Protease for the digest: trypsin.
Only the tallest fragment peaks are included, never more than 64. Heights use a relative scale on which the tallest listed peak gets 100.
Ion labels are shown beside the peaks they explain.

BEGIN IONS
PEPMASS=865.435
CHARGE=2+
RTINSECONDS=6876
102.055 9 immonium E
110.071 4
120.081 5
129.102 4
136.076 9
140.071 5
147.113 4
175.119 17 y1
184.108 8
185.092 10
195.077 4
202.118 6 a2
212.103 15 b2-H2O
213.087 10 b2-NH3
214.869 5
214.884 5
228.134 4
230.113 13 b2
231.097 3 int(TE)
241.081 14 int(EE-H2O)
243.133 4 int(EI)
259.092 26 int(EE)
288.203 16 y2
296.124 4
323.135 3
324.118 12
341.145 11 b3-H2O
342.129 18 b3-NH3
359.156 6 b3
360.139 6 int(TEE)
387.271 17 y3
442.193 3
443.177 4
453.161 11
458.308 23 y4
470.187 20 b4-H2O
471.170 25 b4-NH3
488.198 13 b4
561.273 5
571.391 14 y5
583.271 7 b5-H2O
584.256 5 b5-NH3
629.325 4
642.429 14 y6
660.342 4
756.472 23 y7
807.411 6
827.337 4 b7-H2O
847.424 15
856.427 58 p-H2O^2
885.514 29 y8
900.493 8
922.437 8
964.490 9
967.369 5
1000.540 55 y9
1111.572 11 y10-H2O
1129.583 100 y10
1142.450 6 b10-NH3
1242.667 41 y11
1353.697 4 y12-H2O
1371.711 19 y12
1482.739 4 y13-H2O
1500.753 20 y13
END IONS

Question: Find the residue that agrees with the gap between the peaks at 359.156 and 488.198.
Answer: The spacing of 129.042 matches glutamate (E), whose residue mass is 129.043.

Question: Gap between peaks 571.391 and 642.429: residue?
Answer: That is a gap of 71.038, so it matches alanine (A) (residue mass 71.037).

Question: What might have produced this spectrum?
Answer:
#1 QTEEIEDENALAVIR: 99%

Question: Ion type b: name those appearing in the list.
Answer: b2, b3 and b4.

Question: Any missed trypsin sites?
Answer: No site was missed.

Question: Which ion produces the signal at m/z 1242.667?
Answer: Identity of m/z 1242.667: y11 - the last 11 residues (IEDENALAVIR), charge 1+.